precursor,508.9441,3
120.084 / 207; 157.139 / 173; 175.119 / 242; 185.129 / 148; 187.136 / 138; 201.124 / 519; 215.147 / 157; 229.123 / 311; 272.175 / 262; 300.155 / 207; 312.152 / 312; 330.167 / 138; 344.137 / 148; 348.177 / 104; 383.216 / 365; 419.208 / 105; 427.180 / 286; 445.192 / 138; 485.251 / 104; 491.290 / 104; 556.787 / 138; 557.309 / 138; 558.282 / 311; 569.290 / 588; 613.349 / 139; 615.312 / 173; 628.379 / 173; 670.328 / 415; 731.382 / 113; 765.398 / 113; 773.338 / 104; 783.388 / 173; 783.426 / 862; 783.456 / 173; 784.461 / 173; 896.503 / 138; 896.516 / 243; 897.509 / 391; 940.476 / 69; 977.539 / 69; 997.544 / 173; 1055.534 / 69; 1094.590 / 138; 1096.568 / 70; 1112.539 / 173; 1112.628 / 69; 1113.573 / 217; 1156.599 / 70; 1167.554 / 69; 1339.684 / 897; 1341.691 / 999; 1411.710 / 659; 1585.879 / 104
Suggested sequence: LADLDTLLTWHAR [99%]
Modified residues: none
Molecular formula: C69H109N19O20
Error: +0.6 ppm
Observed mass: 1523.810 Da
Assigned peaks:
783.426 → y6
1411.710 → y12
569.290 → y4
383.216 → y3
896.516 → y7
175.119 → y1
300.155 → b3
997.544 → y8
185.129 → b2
613.349 → y10 2+
330.167 → LDT internal
445.192 → DLDT internal
556.787 → y9 2+
1094.590 → y9-H2O

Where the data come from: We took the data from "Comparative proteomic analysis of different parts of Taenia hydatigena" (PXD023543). Sample organism: Taenia hydatigena. The study compares the proteomes of two parts of the larval cyst (Cysticercus tenuicollis) of the canine tapeworm Taenia hydatigena: the scolex (CS) and the cyst without the scolex (CWS). The cysts were collected from the mesentery of slaughtered sheep and profiled by label-free LC-MS/MS, with selected proteins validated by Western blotting. The peptides come from proteins digested with trypsin. Analysis was carried out on TripleTOF 5600.